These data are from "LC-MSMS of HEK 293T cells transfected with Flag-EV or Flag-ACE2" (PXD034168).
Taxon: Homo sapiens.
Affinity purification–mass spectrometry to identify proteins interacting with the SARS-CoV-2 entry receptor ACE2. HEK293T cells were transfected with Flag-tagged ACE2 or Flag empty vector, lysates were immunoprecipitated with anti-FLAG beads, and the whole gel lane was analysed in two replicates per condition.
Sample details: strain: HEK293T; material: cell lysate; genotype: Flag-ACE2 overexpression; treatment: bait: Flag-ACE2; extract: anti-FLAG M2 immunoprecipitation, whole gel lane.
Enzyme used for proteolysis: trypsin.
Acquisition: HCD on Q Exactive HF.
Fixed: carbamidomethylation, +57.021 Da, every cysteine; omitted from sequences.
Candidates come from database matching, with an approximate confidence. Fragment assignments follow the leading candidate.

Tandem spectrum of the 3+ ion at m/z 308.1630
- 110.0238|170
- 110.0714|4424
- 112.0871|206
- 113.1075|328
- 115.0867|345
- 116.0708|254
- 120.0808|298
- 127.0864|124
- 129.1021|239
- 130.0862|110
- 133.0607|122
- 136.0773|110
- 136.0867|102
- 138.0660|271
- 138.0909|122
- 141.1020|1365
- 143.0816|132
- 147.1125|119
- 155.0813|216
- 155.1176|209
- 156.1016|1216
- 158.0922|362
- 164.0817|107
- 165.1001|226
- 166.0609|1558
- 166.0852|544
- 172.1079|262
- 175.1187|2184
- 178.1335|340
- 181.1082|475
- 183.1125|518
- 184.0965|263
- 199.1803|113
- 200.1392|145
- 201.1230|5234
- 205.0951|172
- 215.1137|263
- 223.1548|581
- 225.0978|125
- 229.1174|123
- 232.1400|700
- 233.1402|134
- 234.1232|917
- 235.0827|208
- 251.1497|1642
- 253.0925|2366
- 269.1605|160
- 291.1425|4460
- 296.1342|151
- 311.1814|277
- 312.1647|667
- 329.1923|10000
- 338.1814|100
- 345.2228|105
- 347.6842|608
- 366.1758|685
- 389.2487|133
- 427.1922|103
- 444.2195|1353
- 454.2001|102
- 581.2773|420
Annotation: 175.12 = y1, 232.14 = y2, 329.19 = y3, 165.10 = y3++, 444.22 = y4, 581.28 = y5, 291.14 = y5++, 347.68 = y6++, 229.12 = b2, 158.09 = y1-NH3, 215.11 = y2-NH3, 311.18 = y3-H2O, 312.16 = y3-NH3, 427.19 = y4-NH3, 201.12 = a2, 127.09 = internal-PG-CO, 155.08 = internal-PG, 223.15 = internal-IH-CO, 225.10 = internal-HD-CO, 251.15 = internal-IH, 253.09 = internal-HD, 366.18 = internal-IHD, 110.07 = immonium H, 112.09 = immonium R-NH3
Proposed sequence: DIIHDPGR
Confidence: 0.99
Formula: C39H63N13O13
Error: +0.4 ppm
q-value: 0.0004
Species: Homo sapiens
Measured neutral mass: 921.467 Da
Order taken from the database: D1-I2